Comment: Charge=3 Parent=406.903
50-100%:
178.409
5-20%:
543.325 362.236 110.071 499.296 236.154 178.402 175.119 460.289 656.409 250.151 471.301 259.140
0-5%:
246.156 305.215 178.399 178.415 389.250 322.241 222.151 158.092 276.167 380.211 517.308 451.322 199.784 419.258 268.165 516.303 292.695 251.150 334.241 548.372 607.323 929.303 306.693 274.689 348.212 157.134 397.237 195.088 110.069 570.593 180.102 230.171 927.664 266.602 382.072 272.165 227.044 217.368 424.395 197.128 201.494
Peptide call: [TMTpro]-GHLM[Oxidation]AITR, confident
Modified residues: a TMTpro tag on the N-terminus and oxidation on M4
Elemental formula: C46[13C]7H92N14[15N]2O14S
Monoisotopic mass: 1217.6875 Da
Matched intensity: 41%
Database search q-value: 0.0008
Labelled peaks: H immonium = 110.071, y1-NH3+ = 158.092, y1+ = 175.119, b2++ = 250.151, y2-NH3+ = 259.140, y2+ = 276.167, tag ion = 305.215, b3++ = 306.693, a1+ = 334.241, b1+ = 362.236, b4++ = 380.211, y3+ = 389.250, y4+ = 460.289, a2+ = 471.301, b2+ = 499.296, y5-CH4SO+ = 543.325, y5+ = 607.323, y6-CH4SO+ = 656.409

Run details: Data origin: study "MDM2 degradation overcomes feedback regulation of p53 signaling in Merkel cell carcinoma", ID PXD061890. Sample species: Homo sapiens. The enzyme used for digestion was trypsin. How were the spectra acquired? On Orbitrap Fusion Lumos, using HCD.